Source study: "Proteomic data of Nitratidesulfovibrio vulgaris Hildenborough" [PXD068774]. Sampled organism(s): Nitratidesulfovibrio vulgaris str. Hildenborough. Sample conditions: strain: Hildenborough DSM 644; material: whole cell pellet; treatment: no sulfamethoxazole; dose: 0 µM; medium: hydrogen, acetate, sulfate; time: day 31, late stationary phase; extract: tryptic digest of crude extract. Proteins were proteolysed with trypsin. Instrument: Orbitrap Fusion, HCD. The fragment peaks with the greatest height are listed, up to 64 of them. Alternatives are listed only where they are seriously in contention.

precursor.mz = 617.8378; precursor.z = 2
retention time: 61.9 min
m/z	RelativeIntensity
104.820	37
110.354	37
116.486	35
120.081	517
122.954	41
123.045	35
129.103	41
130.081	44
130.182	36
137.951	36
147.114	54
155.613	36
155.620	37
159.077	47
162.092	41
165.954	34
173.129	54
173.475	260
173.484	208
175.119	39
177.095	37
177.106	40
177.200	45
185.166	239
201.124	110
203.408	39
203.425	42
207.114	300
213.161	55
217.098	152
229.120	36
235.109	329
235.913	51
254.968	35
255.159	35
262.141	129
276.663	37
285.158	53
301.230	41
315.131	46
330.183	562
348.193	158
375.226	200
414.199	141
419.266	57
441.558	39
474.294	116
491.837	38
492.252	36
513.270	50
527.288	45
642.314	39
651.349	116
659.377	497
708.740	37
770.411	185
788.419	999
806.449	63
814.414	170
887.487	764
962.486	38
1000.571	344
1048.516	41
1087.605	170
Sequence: FSLVEGQVLDK (very high)
Calculated mass: 1233.6605 Da
Mass error: +0.4 ppm
Explained intensity: 74%
Protein match: RNA methyltransferase, TrmH family, group 3 (DVU_0042, Q72G19)
Protein positions: 53-63
Residues the ladder does not order: G6-Q7
What each peak is: 147.114: y1, 262.141: y2, 375.226: y3, 474.294: y4, 659.377: y6, 788.419: y7, 887.487: y8, 1000.571: y9, 1087.605: y10, 235.109: b2, 348.193: b3, 129.103: y1-18, 770.411: y7-18, 217.098: b2-18, 330.183: b3-18, 207.114: a2, 173.129: int. SL-28, 185.166: int. LV-28, 201.124: int. SL, 213.161: int. LV, 229.120: int. VE, 285.158: int. GQV, 315.131: int. EGQ, 414.199: int. VEGQ, 120.081: imm F